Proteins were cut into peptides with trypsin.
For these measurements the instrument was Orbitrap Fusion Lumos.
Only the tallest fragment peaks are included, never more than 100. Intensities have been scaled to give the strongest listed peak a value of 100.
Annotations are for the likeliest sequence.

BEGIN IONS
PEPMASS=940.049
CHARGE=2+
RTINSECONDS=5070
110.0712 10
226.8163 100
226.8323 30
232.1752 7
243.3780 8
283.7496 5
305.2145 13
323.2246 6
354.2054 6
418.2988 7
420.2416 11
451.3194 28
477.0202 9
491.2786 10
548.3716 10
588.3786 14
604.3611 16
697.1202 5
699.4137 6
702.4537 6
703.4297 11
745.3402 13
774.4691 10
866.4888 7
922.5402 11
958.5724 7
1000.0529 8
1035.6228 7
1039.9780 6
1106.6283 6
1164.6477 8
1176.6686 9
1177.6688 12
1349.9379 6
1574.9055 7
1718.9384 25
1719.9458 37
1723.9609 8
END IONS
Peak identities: y1 (451.3194), y2 (588.3786), y5 (958.5724), y7 (1176.6686), b1 (420.2416), b2 (491.2786), b3 (604.3611), b4 (703.4297), b5 (774.4691), y3-NH3 (699.4137), H immonium (110.0712), whole tag (305.2145), y7+i (1177.6688)
Peptide: (tmtpro)-DALVAFLEQHK(tmtpro)
Match confidence: near certain
Modifications: a TMTpro tag on the N-terminus and a TMTpro tag on K11; Molecular formula: C74[13C]14H141N17[15N]4O23; Intensity explained: 31%; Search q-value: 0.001; Precursor neutral mass: 1878.083 Da; Order not fixed by the main ion series: L7-Q9